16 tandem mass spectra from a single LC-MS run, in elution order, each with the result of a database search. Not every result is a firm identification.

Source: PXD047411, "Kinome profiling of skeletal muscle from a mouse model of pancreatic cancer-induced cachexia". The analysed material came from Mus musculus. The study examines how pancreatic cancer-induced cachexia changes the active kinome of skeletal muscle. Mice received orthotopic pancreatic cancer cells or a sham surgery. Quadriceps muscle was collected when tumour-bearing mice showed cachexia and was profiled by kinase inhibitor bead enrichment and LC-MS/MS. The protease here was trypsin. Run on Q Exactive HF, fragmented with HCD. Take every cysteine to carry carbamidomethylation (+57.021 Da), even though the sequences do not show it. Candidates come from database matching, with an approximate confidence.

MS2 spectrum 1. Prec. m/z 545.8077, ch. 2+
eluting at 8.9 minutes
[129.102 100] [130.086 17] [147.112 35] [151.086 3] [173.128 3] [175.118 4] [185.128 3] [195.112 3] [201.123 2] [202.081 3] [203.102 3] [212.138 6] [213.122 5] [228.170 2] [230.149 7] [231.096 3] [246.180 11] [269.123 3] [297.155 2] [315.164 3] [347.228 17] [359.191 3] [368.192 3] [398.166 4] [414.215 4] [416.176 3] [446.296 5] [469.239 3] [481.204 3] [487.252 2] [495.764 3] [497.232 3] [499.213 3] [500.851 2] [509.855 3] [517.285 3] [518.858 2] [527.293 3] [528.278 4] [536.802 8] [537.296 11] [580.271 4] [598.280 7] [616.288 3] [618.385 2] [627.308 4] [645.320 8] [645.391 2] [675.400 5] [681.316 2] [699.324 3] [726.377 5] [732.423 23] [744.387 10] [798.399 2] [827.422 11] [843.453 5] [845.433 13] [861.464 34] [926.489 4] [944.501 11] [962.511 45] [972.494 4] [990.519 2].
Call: KTEGGATVTVK (confidence 99%)
Share of listed intensity explained: 81% | From protein: Myosin-4 (Myh4, Q5SX39) | Order not fixed by the main ion series: A6-T7
Ion assignments:
129.102 y1-H2O
962.511 y10
147.112 y1
861.464 y9
732.423 y8
130.086 y1-NH3
347.228 y3
845.433 b9
944.501 b10
827.422 b9-H2O
537.296 parent-NH3++
246.180 y2
744.387 b8
536.802 parent-H2O++
645.320 b7
230.149 b2
212.138 b2-H2O
446.296 y4
843.453 y9-H2O
675.400 y7
726.377 b8-H2O
213.122 b2-NH3
926.489 b10-H2O
414.215 b9-H2O++
627.308 b7-H2O
359.191 b3
173.128 int(TV-CO)
231.096 int(TE)
203.102 int(TE-CO)
618.385 y6
228.170 y2-H2O
201.123 int(TV)

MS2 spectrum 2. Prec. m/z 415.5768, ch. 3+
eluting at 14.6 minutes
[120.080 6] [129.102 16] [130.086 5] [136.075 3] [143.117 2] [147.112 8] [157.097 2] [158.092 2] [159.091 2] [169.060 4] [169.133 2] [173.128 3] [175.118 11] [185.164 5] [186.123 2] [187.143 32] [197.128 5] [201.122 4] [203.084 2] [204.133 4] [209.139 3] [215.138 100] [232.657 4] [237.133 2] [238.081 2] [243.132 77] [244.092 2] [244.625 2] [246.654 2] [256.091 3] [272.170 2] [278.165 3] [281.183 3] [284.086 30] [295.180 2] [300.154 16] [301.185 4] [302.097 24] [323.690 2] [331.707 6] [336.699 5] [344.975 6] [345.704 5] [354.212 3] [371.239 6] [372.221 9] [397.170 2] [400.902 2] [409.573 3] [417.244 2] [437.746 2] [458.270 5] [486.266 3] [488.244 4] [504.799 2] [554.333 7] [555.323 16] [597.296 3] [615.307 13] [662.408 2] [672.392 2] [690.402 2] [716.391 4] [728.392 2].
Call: HVR[Dimethyl]APTPSPVR (confidence 85%) / another sequence or form (confidence 15%)
Share of listed intensity explained: 17% | From protein: Titin (Ttn, A2ASS6) | Order not fixed by the main ion series: R3-A4, P9-V10
Ion assignments:
555.323 y5
175.118 y1
554.333 y10++
371.239 y3
345.704 b6++
458.270 y4
336.699 b6-H2O++
409.573 parent-H2O+++
209.139 a2
278.165 y5++
354.212 y3-NH3
295.180 b5++
504.799 y9++
690.402 b6
672.392 b6-H2O
186.123 y3++
158.092 y1-NH3
246.654 b4++
437.746 b8++
237.133 b2
662.408 a6

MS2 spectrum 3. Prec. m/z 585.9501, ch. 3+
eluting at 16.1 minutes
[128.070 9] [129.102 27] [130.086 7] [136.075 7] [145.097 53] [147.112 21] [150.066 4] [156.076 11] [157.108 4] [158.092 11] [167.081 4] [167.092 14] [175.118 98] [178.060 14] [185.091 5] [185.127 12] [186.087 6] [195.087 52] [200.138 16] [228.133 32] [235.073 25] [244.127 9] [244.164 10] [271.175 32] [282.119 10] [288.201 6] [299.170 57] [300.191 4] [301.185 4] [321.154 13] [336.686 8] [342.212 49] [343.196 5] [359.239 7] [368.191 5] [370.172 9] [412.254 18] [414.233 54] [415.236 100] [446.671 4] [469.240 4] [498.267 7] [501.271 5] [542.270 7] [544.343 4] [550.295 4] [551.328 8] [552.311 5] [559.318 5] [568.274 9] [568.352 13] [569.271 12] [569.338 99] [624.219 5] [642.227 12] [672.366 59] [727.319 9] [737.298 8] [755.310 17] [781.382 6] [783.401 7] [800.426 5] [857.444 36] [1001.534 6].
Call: GHSGM[Oxidation]DGLKGQP[Oxidation]GAQGVK (confidence 40%) / another sequence or form (confidence 60%)
Ion assignments:
672.366 y7
414.233 y4-NH3
195.087 b2
857.444 y9
129.102 y1-H2O
147.112 y1
167.092 a2
282.119 b3
727.319 b15++
370.172 int(QP[Oxidation]GA)
336.686 y7++
130.086 y1-NH3
783.401 y8-NH3
781.382 y16++
800.426 y8
559.318 y6

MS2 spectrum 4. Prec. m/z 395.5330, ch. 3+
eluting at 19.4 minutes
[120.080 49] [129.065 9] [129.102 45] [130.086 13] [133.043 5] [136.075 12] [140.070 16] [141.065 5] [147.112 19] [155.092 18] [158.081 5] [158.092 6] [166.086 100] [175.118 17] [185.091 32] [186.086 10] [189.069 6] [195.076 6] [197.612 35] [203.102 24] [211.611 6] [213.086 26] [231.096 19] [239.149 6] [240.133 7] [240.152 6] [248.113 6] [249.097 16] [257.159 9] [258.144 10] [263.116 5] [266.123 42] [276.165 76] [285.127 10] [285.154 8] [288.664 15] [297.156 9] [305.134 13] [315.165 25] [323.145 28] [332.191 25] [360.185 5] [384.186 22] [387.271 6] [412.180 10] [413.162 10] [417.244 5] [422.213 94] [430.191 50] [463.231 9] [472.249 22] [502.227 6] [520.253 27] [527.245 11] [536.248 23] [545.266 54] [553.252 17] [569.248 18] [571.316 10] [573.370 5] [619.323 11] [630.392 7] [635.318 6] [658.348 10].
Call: KGEDPLATD[Dehydrated]TR (confidence 55%) / KGEDPLAT[Dehydrated]DTR (confidence 30%)
From protein: Titin (Ttn, A2ASS6)
Ion assignments (first sequence):
276.165 y2
545.266 y5
430.191 b4
315.165 b3
175.118 y1
527.245 b5
412.180 b4-H2O
658.348 y6
413.162 b4-NH3
297.156 b3-H2O
158.092 y1-NH3

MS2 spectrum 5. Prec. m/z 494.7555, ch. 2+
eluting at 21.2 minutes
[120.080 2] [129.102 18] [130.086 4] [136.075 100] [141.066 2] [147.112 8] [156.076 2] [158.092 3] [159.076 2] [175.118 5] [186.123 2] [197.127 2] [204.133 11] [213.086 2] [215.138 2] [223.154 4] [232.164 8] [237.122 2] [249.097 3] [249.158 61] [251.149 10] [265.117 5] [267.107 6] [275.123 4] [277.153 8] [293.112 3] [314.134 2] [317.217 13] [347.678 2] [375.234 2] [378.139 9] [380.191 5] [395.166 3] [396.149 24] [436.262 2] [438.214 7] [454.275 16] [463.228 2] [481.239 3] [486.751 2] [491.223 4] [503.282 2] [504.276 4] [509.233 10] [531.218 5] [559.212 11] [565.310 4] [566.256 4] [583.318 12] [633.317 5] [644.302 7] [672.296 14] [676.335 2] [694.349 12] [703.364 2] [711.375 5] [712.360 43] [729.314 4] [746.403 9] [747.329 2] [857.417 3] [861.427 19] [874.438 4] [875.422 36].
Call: LYEQ[Deamidated]HLGK (confidence 99%)
Share of listed intensity explained: 79% | Order not fixed by the main ion series: none
Ion assignments:
136.075 immonium Y
249.158 a2
712.360 y6
875.422 y7
396.149 int(EQ[Deamidated]H)
129.102 y1-H2O
454.275 y4
672.296 b5
317.217 y3
694.349 y6-H2O
583.318 y5
559.212 int(YEQ[Deamidated]H)
204.133 y2
509.233 int(EQ[Deamidated]HL)
251.149 int(HL)
378.139 int(EQ[Deamidated]H-H2O)
147.112 y1
277.153 b2
438.214 y7++
644.302 a5
267.107 int(Q[Deamidated]H)
380.191 int(Q[Deamidated]HL)
265.117 int(YE-CO)
223.154 int(HL-CO)
130.086 y1-NH3
857.417 y7-H2O
293.112 int(YE)
436.262 y4-H2O
186.123 y2-H2O
347.678 y6-H2O++

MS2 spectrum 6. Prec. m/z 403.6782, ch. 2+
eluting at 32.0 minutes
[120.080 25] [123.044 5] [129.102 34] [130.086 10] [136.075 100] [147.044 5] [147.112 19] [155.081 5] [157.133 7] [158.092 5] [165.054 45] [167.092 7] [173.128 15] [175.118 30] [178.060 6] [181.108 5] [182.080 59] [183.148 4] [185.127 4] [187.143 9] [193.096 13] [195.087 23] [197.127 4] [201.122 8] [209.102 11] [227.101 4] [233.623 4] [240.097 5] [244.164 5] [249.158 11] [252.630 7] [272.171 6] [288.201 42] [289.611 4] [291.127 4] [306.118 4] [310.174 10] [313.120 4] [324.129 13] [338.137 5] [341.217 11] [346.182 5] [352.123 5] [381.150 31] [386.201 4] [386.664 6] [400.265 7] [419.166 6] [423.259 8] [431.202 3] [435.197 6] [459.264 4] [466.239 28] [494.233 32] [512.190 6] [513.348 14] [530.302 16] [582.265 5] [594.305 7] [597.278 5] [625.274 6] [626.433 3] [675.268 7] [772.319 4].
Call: GHEGIMY (confidence 95%)
Share of listed intensity explained: 38% | From protein: Myomesin-1 (Myom1, Q62234) | Order not fixed by the main ion series: G1-H2
Ion assignments:
136.075 immonium Y
182.080 y1
494.233 b5
381.150 b4
466.239 a5
195.087 b2
324.129 b3
167.092 a2
625.274 b6
597.278 a6
306.118 b3-H2O
313.120 y2

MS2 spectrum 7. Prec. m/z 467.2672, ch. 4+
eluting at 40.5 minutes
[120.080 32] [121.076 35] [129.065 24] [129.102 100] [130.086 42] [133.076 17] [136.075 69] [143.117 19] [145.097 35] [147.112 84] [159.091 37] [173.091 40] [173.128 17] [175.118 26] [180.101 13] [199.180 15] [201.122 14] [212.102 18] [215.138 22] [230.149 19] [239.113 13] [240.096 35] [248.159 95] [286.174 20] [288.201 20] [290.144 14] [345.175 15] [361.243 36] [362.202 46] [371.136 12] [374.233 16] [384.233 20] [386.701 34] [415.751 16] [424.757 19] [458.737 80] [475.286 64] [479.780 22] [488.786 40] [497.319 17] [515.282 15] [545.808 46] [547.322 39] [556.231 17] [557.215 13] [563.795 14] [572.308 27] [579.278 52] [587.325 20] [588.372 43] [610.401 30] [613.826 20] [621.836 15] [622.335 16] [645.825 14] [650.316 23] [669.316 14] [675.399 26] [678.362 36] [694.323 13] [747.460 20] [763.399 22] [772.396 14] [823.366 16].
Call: RVQLLHTQNTSLINTK (confidence 99%)
Share of listed intensity explained: 50% | Order not fixed by the main ion series: R1-Q3
Ion assignments:
129.102 y1-H2O
248.159 y2
147.112 y1
475.286 y4
362.202 y3
545.808 b9++
588.372 y5
130.086 y1-NH3
173.091 y3-NH3++
488.786 b8++
120.080 b2-NH3++
610.401 b5
675.399 y6
479.780 b8-H2O++
747.460 b6
587.325 b10-H2O++
286.174 y5-NH3++
384.233 b3
230.149 y2-H2O
424.757 b7++
497.319 b4
173.128 int(SL-CO)
415.751 b7-H2O++
374.233 b6++
345.175 y3-NH3
201.122 int(SL)
239.113 int(HT)

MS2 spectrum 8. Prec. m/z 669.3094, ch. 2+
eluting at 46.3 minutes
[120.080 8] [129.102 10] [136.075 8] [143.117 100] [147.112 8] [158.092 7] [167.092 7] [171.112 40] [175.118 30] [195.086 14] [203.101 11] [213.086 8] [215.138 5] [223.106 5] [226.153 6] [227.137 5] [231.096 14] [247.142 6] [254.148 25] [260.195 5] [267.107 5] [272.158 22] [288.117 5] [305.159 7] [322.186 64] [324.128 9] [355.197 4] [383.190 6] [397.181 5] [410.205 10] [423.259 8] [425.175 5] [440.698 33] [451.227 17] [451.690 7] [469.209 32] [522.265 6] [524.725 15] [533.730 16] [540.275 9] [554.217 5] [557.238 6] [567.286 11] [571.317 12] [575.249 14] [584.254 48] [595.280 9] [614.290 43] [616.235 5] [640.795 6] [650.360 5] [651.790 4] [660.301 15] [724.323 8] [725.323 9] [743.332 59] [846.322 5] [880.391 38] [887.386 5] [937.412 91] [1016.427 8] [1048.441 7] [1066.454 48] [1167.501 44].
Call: GLTEGHEYEFR (confidence 99%)
Share of listed intensity explained: 88% | From protein: Titin (Ttn, A2ASS6) | Order not fixed by the main ion series: none
Ion assignments:
143.117 a2
937.412 y7
322.186 y2
743.332 y5
584.254 y9++
1066.454 y8
1167.501 y9
614.290 y4
171.112 b2
880.391 y6
440.698 y6++
469.209 y7++
175.118 y1
254.148 b3-H2O
272.158 b3
451.227 y3
533.730 y8++
660.301 parent-H2O++
524.725 y8-H2O++
575.249 y9-H2O++
195.086 int(GH)
231.096 int(TE)
203.101 int(TE-CO)
567.286 a6
725.323 y5-H2O
595.280 b6
324.128 int(EGH)
1016.427 b9
724.323 b7
120.080 immonium F
136.075 immonium Y
213.086 int(TE-H2O)
305.159 y2-NH3
167.092 int(GH-CO)
158.092 y1-NH3
1048.441 y8-H2O
640.795 y10++
383.190 b4-H2O
288.117 int(TEG)
425.175 int(TEGH)
267.107 int(HE)
215.138 int(LT)
887.386 b8

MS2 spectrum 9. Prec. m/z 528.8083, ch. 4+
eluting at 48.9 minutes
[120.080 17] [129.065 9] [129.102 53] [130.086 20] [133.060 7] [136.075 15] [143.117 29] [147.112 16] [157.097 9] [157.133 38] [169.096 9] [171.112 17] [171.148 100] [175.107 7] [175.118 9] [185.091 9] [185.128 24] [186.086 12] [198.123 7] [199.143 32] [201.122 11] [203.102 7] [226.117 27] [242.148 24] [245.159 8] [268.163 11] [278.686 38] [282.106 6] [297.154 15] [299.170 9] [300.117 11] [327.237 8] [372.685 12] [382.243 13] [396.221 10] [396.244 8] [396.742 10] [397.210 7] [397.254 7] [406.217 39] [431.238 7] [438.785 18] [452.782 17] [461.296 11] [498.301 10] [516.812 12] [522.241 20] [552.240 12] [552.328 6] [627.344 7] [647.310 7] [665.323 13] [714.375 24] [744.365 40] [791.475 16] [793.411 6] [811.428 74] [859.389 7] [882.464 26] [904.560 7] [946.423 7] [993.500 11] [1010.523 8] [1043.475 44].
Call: VVPQAVKPAVIQAPSETHIK (confidence 90%)
Share of listed intensity explained: 45% | From protein: Titin (Ttn, A2ASS6) | Order not fixed by the main ion series: P3-I11, H18-I19
Ion assignments:
171.148 a2
811.428 y7
129.102 y1-H2O
406.217 y7++
199.143 b2
882.464 y8
714.375 y6
130.086 y1-NH3
147.112 y1
297.154 int(PQA)
665.323 int(PSETHI)
552.240 int(PSETH)
268.163 int(PAV)
993.500 y9-NH3
396.221 int(VPQA)
498.301 y4
299.170 int(QAV)
1010.523 y9
627.344 y5
397.254 y3
397.210 y7-H2O++
793.411 y7-H2O

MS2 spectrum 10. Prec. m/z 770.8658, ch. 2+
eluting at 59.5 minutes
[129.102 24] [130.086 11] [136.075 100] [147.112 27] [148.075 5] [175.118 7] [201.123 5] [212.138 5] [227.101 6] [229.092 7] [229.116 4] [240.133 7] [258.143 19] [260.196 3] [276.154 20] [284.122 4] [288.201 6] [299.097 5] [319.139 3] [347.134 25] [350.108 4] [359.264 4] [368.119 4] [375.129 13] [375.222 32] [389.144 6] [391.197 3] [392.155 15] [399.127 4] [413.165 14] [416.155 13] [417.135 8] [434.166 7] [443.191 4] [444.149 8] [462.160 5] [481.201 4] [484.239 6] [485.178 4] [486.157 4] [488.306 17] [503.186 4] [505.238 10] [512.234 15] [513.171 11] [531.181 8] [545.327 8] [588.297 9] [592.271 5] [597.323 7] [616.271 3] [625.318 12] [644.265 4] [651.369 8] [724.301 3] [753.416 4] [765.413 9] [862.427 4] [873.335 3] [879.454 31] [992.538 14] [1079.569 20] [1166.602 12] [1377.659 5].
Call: YD[Dehydrated]GGSSINNYIVEK (confidence 85%) / another sequence or form (confidence 15%)
Share of listed intensity explained: 70% | From protein: Titin (Ttn, A2ASS6) | Order not fixed by the main ion series: D2-G4
Ion assignments:
136.075 immonium Y
375.222 y3
879.454 y7
147.112 y1
347.134 a4
129.102 y1-H2O
276.154 y2
1079.569 y9
258.143 y2-H2O
488.306 y4
392.155 int(NNY)
992.538 y8
375.129 b4
1166.602 y10
130.086 y1-NH3
505.238 int(INNY)
765.413 y6
651.369 y5
444.149 b5-H2O
531.181 b6-H2O
229.092 int(NN)
434.166 a5
299.097 int(D[Dehydrated]GGS)
1377.659 y13
201.123 int(SI)
462.160 b5
229.116 int(VE)
644.265 b7-H2O
862.427 y7-NH3
391.197 int(NYI)
873.335 b9-NH3

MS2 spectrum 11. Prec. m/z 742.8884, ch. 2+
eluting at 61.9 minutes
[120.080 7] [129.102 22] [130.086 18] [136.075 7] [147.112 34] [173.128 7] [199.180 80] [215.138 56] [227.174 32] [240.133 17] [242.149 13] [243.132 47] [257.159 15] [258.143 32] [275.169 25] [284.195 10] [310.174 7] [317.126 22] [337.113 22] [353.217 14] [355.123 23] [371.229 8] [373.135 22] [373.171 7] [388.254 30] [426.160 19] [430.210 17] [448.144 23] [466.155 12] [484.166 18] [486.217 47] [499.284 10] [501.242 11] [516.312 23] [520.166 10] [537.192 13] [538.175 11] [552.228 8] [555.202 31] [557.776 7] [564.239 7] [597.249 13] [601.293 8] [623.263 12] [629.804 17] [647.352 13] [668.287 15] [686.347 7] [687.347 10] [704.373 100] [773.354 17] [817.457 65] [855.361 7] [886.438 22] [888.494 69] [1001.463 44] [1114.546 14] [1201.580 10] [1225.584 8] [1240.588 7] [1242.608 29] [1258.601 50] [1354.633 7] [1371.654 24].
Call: LLGSIDID[Dehydrated]HTQYK (confidence 55%) / LLGSIDIDHT[Dehydrated]QYK (confidence 30%) / another sequence or form (confidence 15%)
Ion assignments (first sequence):
199.180 a2
1258.601 y11
1001.463 y8
147.112 y1
227.174 b2
258.143 int(LGS)
886.438 y7
129.102 y1-H2O
130.086 y1-NH3
629.804 y11++
773.354 y6
240.133 int(LGS-H2O)
353.217 b4-H2O
1114.546 y9
284.195 b3
1201.580 y10
601.293 y10++
371.229 b4
557.776 y9++
1240.588 y11-H2O
686.347 y12++
310.174 y2
136.075 immonium Y
373.171 int(GSID)

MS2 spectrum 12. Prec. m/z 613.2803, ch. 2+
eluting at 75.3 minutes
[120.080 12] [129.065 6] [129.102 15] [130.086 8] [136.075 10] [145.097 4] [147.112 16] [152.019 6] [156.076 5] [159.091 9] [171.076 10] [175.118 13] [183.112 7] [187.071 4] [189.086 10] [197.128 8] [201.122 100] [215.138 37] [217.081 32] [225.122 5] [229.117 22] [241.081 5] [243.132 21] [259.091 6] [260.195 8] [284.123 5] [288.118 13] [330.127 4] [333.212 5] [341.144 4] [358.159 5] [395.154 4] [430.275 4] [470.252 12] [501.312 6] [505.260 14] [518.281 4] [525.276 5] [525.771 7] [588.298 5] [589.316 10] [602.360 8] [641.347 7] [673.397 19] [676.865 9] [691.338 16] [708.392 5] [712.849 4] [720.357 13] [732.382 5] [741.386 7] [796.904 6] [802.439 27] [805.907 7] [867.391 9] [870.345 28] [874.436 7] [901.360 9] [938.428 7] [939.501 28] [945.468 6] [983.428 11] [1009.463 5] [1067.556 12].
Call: TDAAM[Oxidation]MAEELK (confidence 85%) / another sequence or form (confidence 15%)
Share of listed intensity explained: 22% | Order not fixed by the main ion series: T1-D2
Ion assignments:
217.081 b2
147.112 y1
129.102 y1-H2O
288.118 b3
720.357 y6
589.316 y5
189.086 a2
867.391 y7
130.086 y1-NH3
260.195 y2
874.436 y8-CH4SO
938.428 y8
945.468 y9-CH4SO
1009.463 y9
341.144 b4-H2O
518.281 y4

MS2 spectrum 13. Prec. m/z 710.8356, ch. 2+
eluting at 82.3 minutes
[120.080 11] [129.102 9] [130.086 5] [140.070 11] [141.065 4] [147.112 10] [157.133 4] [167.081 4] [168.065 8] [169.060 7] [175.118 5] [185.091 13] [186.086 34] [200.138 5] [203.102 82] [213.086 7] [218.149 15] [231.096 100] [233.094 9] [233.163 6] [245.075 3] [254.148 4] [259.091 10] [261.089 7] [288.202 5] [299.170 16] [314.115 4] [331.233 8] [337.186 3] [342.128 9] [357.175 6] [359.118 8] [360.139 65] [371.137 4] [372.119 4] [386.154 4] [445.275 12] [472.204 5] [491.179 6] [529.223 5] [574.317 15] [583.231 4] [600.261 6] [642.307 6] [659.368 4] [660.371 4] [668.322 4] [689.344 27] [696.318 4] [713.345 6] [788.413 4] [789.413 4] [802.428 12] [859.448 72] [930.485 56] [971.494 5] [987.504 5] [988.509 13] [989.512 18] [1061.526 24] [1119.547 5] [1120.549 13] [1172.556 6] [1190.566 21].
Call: TEEMAGLDENIAK (confidence 99%)
Share of listed intensity explained: 72% | Order not fixed by the main ion series: T1-E2
Ion assignments:
231.096 b2
203.102 a2
859.448 y8
360.139 b3
930.485 y9
689.344 y6
1061.526 y10
1190.566 y11
299.170 int(NIA)
574.317 y5
218.149 y2
445.275 y4
802.428 y7
259.091 int(EE)
147.112 y1
233.094 int(EM-CO)
129.102 y1-H2O
342.128 b3-H2O
359.118 int(DEN)
331.233 y3
213.086 b2-H2O
261.089 int(EM)
491.179 b4
1172.556 y11-H2O
357.175 int(ENI)
472.204 int(LDEN)
200.138 y2-H2O
130.086 y1-NH3
245.075 int(DE)

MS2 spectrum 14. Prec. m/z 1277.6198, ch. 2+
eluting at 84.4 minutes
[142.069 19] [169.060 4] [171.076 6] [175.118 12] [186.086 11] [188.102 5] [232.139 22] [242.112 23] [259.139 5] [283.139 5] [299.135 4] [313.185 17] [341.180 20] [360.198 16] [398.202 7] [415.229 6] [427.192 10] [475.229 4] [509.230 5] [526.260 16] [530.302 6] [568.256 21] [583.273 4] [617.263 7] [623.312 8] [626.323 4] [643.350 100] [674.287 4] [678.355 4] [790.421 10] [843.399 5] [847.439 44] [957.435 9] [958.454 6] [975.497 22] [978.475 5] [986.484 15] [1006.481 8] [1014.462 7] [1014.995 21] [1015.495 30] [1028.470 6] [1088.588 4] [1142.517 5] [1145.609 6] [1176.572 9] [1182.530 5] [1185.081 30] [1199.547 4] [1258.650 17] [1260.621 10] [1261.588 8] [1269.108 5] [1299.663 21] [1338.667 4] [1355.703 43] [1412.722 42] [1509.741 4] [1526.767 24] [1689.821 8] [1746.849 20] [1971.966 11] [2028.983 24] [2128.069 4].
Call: GQP[Oxidation]GAVGPQGYNGPP[Oxidation]GLQGFP[Oxidation]GLQGR (confidence 70%) / another sequence or form (confidence 30%)
Ion assignments:
643.350 y6
847.439 y8
1355.703 y13
1412.722 y14
1185.081 y24++
1015.495 y20++ isotope
1526.767 y15
2028.983 y20
242.112 int(QP[Oxidation])
975.497 y9
232.139 y2
1014.995 y20++
1746.849 y17
341.180 int(P[Oxidation]GAV)
1258.650 y12
360.198 y3
526.260 b6
986.484 y19++
175.118 y1
186.086 b2
1971.966 y19
790.421 y7
427.192 b5
1176.572 y24-NH3++
1006.481 y20-NH3++
1689.821 y16
617.263 int(PQGYNG)
398.202 int(P[Oxidation]GAVG)
171.076 int(P[Oxidation]G)
530.302 y5
1145.609 y11
1028.470 b11
283.139 int(GPQ)
1142.517 b12
509.230 b6-NH3
1269.108 parent-NH3++
1088.588 y10
1199.547 b13
1509.741 y15-NH3
169.060 b2-NH3
299.135 b3
626.323 y6-NH3
1338.667 y13-NH3
678.355 y13++

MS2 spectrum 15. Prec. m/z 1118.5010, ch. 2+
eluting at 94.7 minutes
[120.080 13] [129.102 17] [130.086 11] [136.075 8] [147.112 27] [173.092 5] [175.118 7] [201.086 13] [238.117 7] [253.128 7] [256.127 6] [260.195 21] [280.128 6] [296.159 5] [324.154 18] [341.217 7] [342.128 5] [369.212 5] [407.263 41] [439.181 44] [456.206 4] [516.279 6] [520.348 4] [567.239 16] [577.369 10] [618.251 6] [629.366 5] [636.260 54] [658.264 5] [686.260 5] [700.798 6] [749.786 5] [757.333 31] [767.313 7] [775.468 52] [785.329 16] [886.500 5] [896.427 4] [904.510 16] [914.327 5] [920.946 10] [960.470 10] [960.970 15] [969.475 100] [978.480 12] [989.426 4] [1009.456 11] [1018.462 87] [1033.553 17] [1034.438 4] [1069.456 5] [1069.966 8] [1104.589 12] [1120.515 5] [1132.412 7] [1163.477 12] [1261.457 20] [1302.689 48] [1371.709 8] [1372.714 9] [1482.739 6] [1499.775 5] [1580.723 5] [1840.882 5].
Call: EAPPEDQS[Phospho]PTAEEPTGIFLK (confidence 99%)
Share of listed intensity explained: 72% | From protein: Myosin-binding protein C, fast-type (Mybpc2, Q5XKE0) | Order not fixed by the main ion series: E1-A2, P3-Q7, P9-T10, P14-T15
Ion assignments:
969.475 y18-H3PO4++
1018.462 y18++
775.468 y7
1302.689 y12
439.181 int(PPED)
407.263 y3
147.112 y1
260.195 y2
324.154 int(PPE)
129.102 y1-H2O
1033.553 y9
904.510 y8
567.239 int(PPEDQ)
120.080 immonium F
201.086 b2
1104.589 y10
130.086 y1-NH3
1009.456 y18-H2O++
577.369 y5
920.946 y17-H3PO4++
1372.714 y13-H3PO4 isotope
1371.709 y13-H3PO4
238.117 int(PTG-H2O)
1132.412 b10
767.313 b7
280.128 b3-H2O
516.279 int(PTGIF)
256.127 int(PTG)
369.212 int(PTGI)
629.366 int(PTGIFL)
173.092 a2
1840.882 y17-H3PO4
886.500 y8-H2O
1580.723 y14-NH3
342.128 int(PED)
1499.775 y14-H3PO4
520.348 y4
1034.438 b10-H3PO4

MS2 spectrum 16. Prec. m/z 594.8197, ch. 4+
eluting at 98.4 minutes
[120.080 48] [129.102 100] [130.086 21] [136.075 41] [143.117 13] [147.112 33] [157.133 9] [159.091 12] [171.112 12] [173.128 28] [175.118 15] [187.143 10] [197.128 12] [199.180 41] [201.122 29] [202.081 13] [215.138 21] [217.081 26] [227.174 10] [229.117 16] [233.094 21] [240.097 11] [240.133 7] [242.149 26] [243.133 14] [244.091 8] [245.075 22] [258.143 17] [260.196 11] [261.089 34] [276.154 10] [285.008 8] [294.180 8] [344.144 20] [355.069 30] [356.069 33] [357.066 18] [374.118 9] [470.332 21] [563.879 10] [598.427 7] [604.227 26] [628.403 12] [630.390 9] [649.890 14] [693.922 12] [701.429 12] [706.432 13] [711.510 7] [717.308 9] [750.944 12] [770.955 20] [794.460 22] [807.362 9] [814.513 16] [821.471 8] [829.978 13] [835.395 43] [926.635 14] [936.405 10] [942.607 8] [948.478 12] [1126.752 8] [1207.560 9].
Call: AGLLGTLEEM[Oxidation]RDEKLAQLITR isolated at M+3 (confidence 85%) / another sequence or form (confidence 15%)
Share of listed intensity explained: 7% | From protein: Myosin-4 (Myh4, Q5SX39) | Order not fixed by the main ion series: A1-L3, L4-E13, Q17-T20
Ion assignments:
242.149 b3
814.513 y7
175.118 y1
701.429 y6
630.390 y5
942.607 y8